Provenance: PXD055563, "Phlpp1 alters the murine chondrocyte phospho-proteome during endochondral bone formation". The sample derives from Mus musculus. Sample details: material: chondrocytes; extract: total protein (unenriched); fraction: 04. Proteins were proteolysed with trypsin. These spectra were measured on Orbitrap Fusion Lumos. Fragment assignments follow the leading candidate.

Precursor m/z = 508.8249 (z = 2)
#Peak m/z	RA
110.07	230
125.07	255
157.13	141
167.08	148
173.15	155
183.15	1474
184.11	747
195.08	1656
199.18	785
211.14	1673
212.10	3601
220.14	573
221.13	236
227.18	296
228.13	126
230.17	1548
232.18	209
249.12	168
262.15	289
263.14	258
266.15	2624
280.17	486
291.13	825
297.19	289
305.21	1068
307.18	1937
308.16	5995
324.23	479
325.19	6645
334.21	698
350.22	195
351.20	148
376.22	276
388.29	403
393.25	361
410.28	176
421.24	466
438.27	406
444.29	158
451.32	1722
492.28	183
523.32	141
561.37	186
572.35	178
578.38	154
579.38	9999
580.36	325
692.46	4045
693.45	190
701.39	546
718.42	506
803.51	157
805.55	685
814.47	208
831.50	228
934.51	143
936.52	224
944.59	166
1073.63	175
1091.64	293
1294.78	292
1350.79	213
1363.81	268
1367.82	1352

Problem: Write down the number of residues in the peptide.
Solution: Residue count: 7.

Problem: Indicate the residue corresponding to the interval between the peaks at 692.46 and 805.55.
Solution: Peak-to-peak difference 113.09; matches leucine or isoleucine (L/I), residue mass 113.08.

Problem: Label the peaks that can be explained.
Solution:
579.38  y3
325.19  b3
308.16  b3-NH3
692.46  y4
212.10  b2
307.18  b3-H2O
451.32  y1
211.14  internal-PL
195.08  b2-NH3
183.15  internal-PL-CO
305.21  tag ion
199.18  internal-LI-CO
184.11  a2
805.55  y5
324.23  internal-PLI
421.24  b4-NH3
438.27  b4
227.18  internal-LI
297.19  a3
561.37  y3-H2O
492.28  b5-NH3
410.28  a4

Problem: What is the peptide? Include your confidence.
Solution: NPLIAGK[TMTpro]
Match confidence: 90%

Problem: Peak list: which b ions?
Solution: b2, b3 and b4.

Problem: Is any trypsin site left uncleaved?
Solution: The peptide contains none.